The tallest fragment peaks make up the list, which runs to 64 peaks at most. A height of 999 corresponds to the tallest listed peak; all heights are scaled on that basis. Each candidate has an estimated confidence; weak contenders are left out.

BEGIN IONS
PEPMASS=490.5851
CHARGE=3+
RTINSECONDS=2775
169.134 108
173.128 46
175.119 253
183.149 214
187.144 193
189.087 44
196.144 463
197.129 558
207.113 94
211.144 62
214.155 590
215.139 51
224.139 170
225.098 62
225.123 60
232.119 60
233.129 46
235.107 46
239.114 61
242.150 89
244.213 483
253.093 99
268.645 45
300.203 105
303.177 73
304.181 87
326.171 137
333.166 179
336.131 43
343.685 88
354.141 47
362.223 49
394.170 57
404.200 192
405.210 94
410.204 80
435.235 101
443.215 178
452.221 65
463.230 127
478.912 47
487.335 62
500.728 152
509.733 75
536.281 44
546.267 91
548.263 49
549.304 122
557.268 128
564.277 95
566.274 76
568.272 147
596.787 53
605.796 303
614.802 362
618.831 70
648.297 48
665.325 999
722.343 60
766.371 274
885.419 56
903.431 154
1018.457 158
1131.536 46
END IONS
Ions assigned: y1 at 175.119; int LP-CO at 183.149; int LP at 211.144; a2 at 214.155; b2-H2O at 224.139; int DH-CO at 225.098; b2-NH3 at 225.123; int HT at 239.114; b2 at 242.150; int DH at 253.093; int PLD at 326.171; y5^2 at 333.166; int DHT-H2O at 336.131; b6-H2O^2 at 343.685; int DHT at 354.141; y3 at 405.210; y10^3 at 410.204; y7-H2O^2 at 443.215; y7^2 at 452.221; int PLDH at 463.230; y8-H2O^2 at 500.728; y8^2 at 509.733; b5-H2O at 549.304; y9-H2O^2 at 557.268; int PLDHT at 564.277; y9^2 at 566.274; y4 at 568.272; y10-H2O^2 at 605.796; y10^2 at 614.802; y5-NH3 at 648.297; y5 at 665.325; y6 at 766.371; y7-H2O at 885.419; y7 at 903.431; y8 at 1018.457; y9 at 1131.536
Proposed peptides:
1) QLPLDHTPYTER (prob. 0.99)
Mods: none
Elemental formula: C65H100N18O21
Monoisotopic mass: 1468.7310 Da
Cleavages seen: 9 of 11
Protein match: AP-2 complex subunit alpha (EHI_153240, A0A8U0WPD3)
Position in protein: 656-667
Organism: Entamoeba histolytica
Neutral mass: 1468.733 Da

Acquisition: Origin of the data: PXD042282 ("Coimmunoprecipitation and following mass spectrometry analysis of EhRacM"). The biological material was derived from Entamoeba histolytica HM-1:IMSS. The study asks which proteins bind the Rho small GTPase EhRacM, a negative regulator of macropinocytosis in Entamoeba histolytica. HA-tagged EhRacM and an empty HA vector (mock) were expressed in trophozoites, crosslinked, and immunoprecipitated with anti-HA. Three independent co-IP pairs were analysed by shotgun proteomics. Experimental condition: strain: HM-1:IMSS; material: trophozoites; genotype: empty vector (pEhEx-HA mock); treatment: DSP crosslinking; medium: BIS medium; extract: anti-HA co-immunoprecipitation eluate. Proteolytic enzyme: trypsin. Spectra were acquired on Orbitrap Fusion Lumos.